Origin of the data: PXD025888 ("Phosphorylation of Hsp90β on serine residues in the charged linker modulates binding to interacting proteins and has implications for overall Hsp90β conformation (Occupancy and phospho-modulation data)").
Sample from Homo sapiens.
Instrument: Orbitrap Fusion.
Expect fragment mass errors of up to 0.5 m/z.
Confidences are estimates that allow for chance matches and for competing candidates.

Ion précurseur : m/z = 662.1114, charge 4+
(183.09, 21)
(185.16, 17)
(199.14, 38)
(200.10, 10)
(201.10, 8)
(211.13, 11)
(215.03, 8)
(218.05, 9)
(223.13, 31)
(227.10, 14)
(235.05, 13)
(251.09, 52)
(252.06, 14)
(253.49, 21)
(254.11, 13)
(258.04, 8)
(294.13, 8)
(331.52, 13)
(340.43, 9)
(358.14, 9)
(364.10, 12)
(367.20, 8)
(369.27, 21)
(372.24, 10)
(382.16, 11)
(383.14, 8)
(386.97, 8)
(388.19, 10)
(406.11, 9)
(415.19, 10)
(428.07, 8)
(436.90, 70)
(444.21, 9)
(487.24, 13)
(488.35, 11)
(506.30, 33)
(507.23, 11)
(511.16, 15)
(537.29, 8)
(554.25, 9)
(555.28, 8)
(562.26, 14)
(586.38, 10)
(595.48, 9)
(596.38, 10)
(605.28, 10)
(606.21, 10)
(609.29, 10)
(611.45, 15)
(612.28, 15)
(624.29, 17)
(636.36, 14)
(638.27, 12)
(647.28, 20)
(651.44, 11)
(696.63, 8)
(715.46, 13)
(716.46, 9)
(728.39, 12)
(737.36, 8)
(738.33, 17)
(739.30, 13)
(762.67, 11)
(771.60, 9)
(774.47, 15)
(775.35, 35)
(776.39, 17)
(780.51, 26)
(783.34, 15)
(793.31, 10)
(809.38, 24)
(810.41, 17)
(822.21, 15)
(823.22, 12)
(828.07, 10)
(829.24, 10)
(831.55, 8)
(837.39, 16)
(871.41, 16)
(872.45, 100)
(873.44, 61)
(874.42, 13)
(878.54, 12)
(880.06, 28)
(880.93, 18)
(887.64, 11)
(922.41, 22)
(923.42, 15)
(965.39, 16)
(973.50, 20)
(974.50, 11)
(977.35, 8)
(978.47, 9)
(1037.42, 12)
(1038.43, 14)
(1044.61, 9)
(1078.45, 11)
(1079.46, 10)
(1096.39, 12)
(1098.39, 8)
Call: HLMELNALDK[Label:13C(6)15N(2)]QEELTPLGVHLAR[Label:13C(6)15N(4)], 0.99
Molecular formula: C103[13C]12H191N27[15N]6O35S
Intensity explained: 44%
Cleavages seen: 17 of 22
From protein: ATP-dependent DNA/RNA helicase DHX36 (DHX36, Q9H2U1)
Taxon: Homo sapiens
Order not shown by the fragments: H1-L2, L17-G18, L21-R23
What each peak is: 185.16 y1 or y3^2; 223.13 a2; 251.09 b2; 369.27 y3; 382.16 b3; 436.90 y8^2; 506.30 y4; 507.23 y4 isotope; 511.16 b4; 537.29 y14^3; 605.28 y5; 624.29 b5; 651.44 b11^2; 737.36 y13^2; 738.33 b6; 775.35 y7; 776.39 y7 isotope; 780.51 b13^2; 809.38 b7; 872.45 y8; 873.44 y8 isotope; 887.64 b15^2; 922.41 b8; 923.42 b8 isotope; 973.50 y9; 974.50 y9 isotope; 1037.42 b9